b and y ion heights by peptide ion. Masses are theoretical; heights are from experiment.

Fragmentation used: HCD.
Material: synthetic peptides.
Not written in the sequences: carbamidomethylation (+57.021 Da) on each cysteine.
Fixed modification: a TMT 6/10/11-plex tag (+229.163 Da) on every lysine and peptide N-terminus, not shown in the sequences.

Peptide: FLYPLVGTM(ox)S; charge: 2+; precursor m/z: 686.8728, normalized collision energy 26
253.0853 34 y2
354.1329 10 y3
377.2386 3 b1
411.1544 15 y4
490.3227 11 b2
510.2228 13 y5
653.3860 65 b3
720.3597 11 y7
750.4388 4 b4
863.5228 86 b5
962.5912 100 b6
1019.6127 30 b7
1120.6604 28 b8

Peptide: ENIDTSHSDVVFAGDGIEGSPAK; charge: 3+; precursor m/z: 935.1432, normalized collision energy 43
359.2128 8 b1
376.2757 32 y1
447.3128 10 y2
473.2557 13 b2
513.7563 17 b7^2
544.3656 47 y3
557.2723 18 b8^2
586.3398 13 b3
614.7858 100 b9^2
631.3976 8 y4
664.3200 7 b10^2
688.4191 14 y5
701.3668 54 b4
802.4144 26 b5
817.4617 12 y6
889.4465 50 b6
987.5672 5 y8
1159.6156 4 y10
1228.5643 6 b9
1230.6527 2 y11

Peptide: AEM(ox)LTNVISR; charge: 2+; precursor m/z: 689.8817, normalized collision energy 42
175.1190 100 y1
262.1510 27 y2
301.2073 63 b1
345.2007 2 y6^2
375.2350 14 y3
430.2499 72 b2
474.3035 13 y4
577.2853 23 b3
588.3464 65 y5
689.3940 28 y6
690.3694 14 b4
791.4171 6 b5
802.4781 29 y7
905.4600 14 b6
1004.5284 3 b7
1117.6124 2 b8

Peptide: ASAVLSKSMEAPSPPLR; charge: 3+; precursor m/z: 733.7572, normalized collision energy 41
175.1190 71 y1
288.2030 3 y2
301.2073 46 b1
385.2558 9 y3
388.2393 65 b2
459.2765 100 b3
482.3085 49 y4
558.3448 85 b4
569.3406 6 y5
601.8791 20 b8^2
666.3933 27 y6
667.3994 20 b9^2
671.4290 32 b5
731.9207 32 b10^2
737.4304 43 y7
758.4610 16 b6
767.4392 8 b11^2
859.4816 3 b13^2
866.4730 7 y8
906.5162 3 y15^2
997.5135 8 y9
1084.5455 10 y10
1528.8354 2 y12

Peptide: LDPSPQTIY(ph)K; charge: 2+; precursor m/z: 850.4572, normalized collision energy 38
343.2543 15 b1
376.2757 11 y1
458.2812 100 b2
529.7779 3 y6^2
555.3340 2 b3
619.3054 15 y2
642.3660 11 b4
732.3895 5 y3
833.4371 8 y4
867.4774 3 b6
968.5250 2 b7
1058.5485 11 y6
1081.6091 2 b8
1242.6333 14 y8
1357.6602 1 y9

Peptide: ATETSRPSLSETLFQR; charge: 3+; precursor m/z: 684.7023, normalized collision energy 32
175.1190 57 y1
301.2073 14 b1
438.2429 100 b6^2
531.2976 29 b3
632.3453 14 b4
664.3777 43 y5
694.8646 43 b11^2
745.3884 57 b12^2
761.4046 71 y13^2
793.4203 14 y6
801.9305 71 b13^2
875.4784 57 b6
876.4498 43 y15^2
880.4523 29 y7
939.4940 57 b15^2
1177.6212 71 y10